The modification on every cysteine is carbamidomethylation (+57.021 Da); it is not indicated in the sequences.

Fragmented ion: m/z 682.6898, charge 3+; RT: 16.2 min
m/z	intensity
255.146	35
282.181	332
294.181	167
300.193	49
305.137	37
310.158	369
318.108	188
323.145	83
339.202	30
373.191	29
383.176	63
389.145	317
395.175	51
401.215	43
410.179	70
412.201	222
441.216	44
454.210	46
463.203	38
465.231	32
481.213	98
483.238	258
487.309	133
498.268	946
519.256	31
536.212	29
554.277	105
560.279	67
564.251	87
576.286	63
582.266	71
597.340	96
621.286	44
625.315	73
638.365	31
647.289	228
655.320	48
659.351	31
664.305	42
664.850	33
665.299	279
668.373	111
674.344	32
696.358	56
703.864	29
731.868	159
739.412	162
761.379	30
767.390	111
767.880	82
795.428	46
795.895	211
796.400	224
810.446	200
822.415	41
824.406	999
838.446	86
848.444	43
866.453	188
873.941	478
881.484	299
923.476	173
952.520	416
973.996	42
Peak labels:
* 824.406 = y17^2+
* 873.941 = y18^2+
* 282.181 = b3-H2O
* 796.400 = y16^2+ iso1
* 795.895 = y16^2+
* 923.476 = y19^2+
* 731.868 = y14^2+
* 487.309 = y4
* 767.390 = y15^2+
* 300.193 = b3
* 973.996 = y20^2+
Match: VTVVGGAGSNSTAETIDGVRR
Chance of being right: 0.90
Other contenders: none close
Modifications: none; Chemical formula: C83H144N28O32; Error: -1.3 ppm; Intensity explained: 31%; Bonds covered: 8 of 20; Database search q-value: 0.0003; Observed mass: 2045.048 Da; Order taken from the database: G8-D17, G18-R21

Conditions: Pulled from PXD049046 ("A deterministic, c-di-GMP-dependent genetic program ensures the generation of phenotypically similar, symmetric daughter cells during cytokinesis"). Sampled organism(s): Myxococcus xanthus. Sample details: material: cells; treatment: biotin 100 µM and cephalexin 35 µg/ml; time: 4 h; medium: 1% CTT liquid medium; extract: streptavidin enrichment of biotinylated proteins, on-bead tryptic digest. Proteins were proteolysed with trypsin. Data were collected with HCD fragmentation on Orbitrap Exploris 480.